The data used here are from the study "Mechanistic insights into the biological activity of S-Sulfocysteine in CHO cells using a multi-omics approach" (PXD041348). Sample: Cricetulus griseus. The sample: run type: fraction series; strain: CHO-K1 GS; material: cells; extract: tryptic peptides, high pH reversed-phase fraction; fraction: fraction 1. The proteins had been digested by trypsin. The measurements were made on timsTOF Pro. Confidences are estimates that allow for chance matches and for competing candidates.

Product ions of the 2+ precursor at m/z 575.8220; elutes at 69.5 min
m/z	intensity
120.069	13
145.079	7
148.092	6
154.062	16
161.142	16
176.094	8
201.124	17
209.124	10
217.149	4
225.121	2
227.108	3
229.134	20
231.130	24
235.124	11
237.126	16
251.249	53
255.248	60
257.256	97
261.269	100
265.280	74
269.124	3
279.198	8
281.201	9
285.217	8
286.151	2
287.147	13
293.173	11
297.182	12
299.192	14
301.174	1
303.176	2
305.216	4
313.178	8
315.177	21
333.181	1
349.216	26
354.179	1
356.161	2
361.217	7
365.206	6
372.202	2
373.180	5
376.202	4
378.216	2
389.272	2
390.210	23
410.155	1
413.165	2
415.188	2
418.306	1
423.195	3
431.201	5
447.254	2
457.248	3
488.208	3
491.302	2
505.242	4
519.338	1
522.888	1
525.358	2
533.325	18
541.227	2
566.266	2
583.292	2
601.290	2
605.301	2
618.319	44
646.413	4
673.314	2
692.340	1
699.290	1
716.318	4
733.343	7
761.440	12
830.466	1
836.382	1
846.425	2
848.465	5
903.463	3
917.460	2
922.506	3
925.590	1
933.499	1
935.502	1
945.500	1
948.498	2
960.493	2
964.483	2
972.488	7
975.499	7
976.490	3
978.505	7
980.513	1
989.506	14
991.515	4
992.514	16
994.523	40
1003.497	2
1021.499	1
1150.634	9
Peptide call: [TMTpro]-LDLDSQR
Probability: 55%
Alternatives: [TMTpro]-LLDDSQR (confidence 15%)
The order of two neighbouring residues is in doubt.
Observed mass: 1149.629 Da
Annotation, assuming the first:
- 303.176: y2
- 390.210: y3
- 505.242: y4
- 618.319: y5
- 733.343: y6
- 418.306: b1
- 533.325: b2
- 646.413: b3
- 761.440: b4
- 848.465: b5
- 286.151: y2-NH3
- 372.202: y3-H2O
- 373.180: y3-NH3
- 488.208: y4-NH3
- 601.290: y5-NH3
- 716.318: y6-NH3
- 830.466: b5-H2O
- 1150.634: precursor
- 305.216: tag ion